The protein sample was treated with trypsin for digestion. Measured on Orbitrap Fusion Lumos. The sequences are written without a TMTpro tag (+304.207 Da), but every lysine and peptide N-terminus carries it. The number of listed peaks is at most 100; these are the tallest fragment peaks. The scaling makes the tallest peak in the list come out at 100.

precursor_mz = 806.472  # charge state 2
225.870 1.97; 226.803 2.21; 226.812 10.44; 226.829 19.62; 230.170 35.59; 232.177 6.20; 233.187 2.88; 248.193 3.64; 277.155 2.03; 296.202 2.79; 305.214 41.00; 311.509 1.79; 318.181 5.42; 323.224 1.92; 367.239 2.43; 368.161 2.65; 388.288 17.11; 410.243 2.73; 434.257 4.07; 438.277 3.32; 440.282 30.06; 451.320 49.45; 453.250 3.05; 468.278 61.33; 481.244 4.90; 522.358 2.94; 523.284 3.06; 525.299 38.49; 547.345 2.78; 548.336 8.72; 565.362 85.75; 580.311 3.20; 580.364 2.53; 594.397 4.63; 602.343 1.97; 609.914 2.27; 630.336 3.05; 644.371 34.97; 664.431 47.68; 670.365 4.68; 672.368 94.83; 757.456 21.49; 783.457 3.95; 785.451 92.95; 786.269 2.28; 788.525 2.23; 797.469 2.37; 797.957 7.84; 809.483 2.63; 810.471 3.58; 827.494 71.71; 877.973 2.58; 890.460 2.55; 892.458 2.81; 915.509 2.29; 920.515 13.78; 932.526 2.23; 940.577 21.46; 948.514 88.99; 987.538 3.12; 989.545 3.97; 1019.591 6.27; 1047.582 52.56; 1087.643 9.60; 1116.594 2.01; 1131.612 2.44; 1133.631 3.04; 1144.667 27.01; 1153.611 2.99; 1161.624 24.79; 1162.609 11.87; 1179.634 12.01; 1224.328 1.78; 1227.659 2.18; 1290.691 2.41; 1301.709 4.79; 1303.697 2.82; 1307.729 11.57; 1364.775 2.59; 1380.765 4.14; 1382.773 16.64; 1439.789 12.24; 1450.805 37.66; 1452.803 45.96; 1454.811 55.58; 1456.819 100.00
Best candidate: YGFIYVNK
Probability correct: 99%
PTMs: only the fixed ones
Formula: C66[13C]14H120N12[15N]4O18
Monoisotopic mass: 1610.9318 Da
Explained intensity: 65%
Bonds covered: 7 of 7
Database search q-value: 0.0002
Residues whose order the peaks leave open: none
Explained peaks: b3 672.37, b4 785.45, b5 948.51, y2 565.36, y4 827.49, b1 468.28, b6 1047.58, y1 451.32, y3 664.43, intact tag 305.21, b2 525.30, a3 644.37, a1 440.28, y7 1144.67, b7 1161.62, a4 757.46, y5 940.58, a5 920.52, y6 1087.64, y2-NH3 548.34, prec-NH3++ 797.96, a6 1019.59, internal GFI 318.18, internal GFIY 481.24, y4-NH3 810.47, a7 1133.63, y4-H2O 809.48, prec-H2O++ 797.47, internal IY 277.16